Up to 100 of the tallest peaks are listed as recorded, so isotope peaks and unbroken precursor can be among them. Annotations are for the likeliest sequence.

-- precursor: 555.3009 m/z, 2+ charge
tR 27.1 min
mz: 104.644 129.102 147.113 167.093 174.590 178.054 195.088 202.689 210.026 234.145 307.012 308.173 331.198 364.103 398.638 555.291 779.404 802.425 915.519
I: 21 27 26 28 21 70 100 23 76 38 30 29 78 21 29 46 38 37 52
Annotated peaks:
  147.11 y1
  234.15 y2
  331.20 y3
  802.43 y7
  915.52 y8
  195.09 b2
  308.17 b3
  779.40 b7
  129.10 y1-18
  167.09 a2
Top hit: GHLDKLDPSK - 99%
Mods: none | Theoretical neutral mass: 1108.5877 Da | Error: -0.4 ppm | Backbone bonds with an ion: 5 of 9 | Measured neutral mass: 1108.587 Da | Stretches of unproven order: G1-H2, D4-D7

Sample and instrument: Proteolysis: trypsin. Spectra were acquired by HCD fragmentation; the instrument was Q Exactive.